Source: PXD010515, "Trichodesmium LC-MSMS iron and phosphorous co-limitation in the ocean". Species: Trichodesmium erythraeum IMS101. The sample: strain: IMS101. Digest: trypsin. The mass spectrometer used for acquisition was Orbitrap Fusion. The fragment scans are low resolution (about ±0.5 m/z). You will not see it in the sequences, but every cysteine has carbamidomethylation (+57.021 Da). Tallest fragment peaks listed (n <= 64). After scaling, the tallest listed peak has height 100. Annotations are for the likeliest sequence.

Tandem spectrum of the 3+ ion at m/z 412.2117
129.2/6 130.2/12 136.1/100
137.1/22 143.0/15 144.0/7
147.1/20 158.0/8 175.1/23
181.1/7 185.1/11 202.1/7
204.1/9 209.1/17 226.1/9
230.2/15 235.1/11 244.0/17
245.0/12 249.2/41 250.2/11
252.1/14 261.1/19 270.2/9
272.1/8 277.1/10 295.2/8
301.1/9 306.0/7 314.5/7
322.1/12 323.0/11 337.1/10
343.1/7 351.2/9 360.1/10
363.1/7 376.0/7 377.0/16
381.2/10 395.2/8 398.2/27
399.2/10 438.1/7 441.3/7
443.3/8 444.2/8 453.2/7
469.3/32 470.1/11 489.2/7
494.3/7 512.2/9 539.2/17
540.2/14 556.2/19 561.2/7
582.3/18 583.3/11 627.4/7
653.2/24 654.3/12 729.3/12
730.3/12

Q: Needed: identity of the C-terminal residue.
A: That is lysine (K).

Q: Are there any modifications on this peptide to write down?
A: No reportable modification.

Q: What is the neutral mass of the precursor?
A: Taking the proton mass 1.00728 off the m/z and then multiplying by 3 gives 1233.613 Da.

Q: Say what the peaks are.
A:
147.1 → y_1 +K
261.1 → y_2 +N
398.2 → y_3 +H
469.3 → y_4 +A
582.3 → y_5 +L
729.3 → y_6 +F
277.1 → b_2 +YI
653.2 → b_5 +NDF
489.2 → b_4-NH3
249.2 → a_2
363.1 → a_3
136.1 → immonium Y
399.2 → y_3 13C
470.1 → y_4 13C
654.3 → b_5 13C

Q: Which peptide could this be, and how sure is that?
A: YINDFLAHNK [confident]

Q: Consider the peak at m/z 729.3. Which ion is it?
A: The signal at m/z 729.3 corresponds to y_6, namely the last 6 residues (FLAHNK), charge 1+.

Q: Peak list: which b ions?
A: b2 and b5.